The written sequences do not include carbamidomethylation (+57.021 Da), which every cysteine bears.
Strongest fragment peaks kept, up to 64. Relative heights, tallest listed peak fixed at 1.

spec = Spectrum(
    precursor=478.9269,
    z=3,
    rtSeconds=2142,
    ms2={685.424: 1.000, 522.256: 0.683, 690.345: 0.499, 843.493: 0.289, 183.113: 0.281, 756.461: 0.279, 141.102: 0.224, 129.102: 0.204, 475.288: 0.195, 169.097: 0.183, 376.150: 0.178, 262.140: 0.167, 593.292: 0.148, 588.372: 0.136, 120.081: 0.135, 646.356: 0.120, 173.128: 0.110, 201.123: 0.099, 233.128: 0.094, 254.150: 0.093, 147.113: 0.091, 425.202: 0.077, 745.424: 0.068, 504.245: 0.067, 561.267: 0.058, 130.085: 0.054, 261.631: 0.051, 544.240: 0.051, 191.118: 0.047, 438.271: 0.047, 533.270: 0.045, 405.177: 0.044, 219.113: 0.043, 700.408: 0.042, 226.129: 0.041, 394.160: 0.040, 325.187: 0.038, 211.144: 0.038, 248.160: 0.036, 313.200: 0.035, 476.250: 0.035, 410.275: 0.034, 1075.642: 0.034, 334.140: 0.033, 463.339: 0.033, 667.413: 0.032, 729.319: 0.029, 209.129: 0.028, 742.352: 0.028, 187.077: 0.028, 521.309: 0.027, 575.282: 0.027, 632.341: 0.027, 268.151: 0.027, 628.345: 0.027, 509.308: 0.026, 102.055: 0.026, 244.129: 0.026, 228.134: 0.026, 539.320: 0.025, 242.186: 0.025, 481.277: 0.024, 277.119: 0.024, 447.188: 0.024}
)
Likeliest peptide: LKAFEGVPAPYDK (firm)
Modifications: none; Theoretical neutral mass: 1433.7555 Da; Precursor mass error: +2.4 ppm; Intensity explained: 44%; Backbone bonds with an ion: 8 of 12; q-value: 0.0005
Labelled peaks: y(4) = 522.256; y(6) = 690.345; y(1)-H2O = 129.102; internal-PYD = 376.150; y(2) = 262.140; y(5) = 593.292; immonium F = 120.081; b(6) = 646.356; internal-GVP = 254.150; y(1) = 147.113; y(3) = 425.202; b(7) = 745.424; y(4)-H2O = 504.245; y(1)-NH3 = 130.085; y(4)++ = 261.631; internal-PAPYD = 544.240; internal-AFEG = 405.177; internal-GVPA = 325.187; internal-KAFE = 476.250; internal-FEG = 334.140; y(5)-H2O = 575.282; b(6)-H2O = 628.345; immonium E = 102.055; y(2)-H2O = 244.129; b(2) = 242.186; internal-APYD = 447.188
Likely co-fragmented peptide: LSAPLGGLTK (2+, m/z 478.79): b(2) = 201.123; y(2) = 248.160; y(5) = 475.288; b(6) = 539.320; y(6) = 588.372; y(7) = 685.424; y(8) = 756.461; y(9) = 843.493

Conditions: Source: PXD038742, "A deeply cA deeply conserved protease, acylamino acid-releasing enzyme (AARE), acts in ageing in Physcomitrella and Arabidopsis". Sample conditions: organism: Physcomitrella patens. The protein sample was treated with trypsin for digestion. Spectrometer: Q Exactive.